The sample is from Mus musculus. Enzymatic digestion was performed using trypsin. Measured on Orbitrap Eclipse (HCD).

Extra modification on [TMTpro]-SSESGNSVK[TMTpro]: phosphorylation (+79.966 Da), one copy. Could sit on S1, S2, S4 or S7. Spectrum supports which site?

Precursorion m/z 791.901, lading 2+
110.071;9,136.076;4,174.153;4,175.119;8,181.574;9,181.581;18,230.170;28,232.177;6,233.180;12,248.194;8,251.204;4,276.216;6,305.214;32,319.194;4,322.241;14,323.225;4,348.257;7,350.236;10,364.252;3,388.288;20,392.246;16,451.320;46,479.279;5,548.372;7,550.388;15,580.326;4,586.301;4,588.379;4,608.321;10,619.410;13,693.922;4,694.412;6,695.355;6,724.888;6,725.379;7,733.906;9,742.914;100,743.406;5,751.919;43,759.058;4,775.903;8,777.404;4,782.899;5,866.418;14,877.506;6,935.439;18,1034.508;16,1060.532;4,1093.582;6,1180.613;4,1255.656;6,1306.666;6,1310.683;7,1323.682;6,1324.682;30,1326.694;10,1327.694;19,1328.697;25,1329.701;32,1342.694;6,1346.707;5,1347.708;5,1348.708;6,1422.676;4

Result: site S7, [TMTpro]-SSESGNS[Phospho]VK[TMTpro]. With the modification on S7 there is a fit to b4 at 695.355 and b6 at 866.418; with it on S4 there is not. Agreement with b3 at 608.321, b4 at 695.355 and b6 at 866.418 is found for S7 but not for S2. S7 accounts for b1 at 392.246, b3 at 608.321 and b6 at 866.418, which S1 cannot do.

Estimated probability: 99%
Interpreted peaks: 305.214: whole tag, 364.252: a1, 392.246: b1, 451.320: y1, 479.279: b2, 550.388: y2, 580.326: a3, 608.321: b3, 619.410: y3-H3PO4, 695.355: b4, 742.914: p-H3PO4 2+, 782.899: p-H2O 2+, 866.418: b6, 877.506: y6-H3PO4, 935.439: b7-H3PO4, 1034.508: b8-H3PO4, 1093.582: y8-H3PO4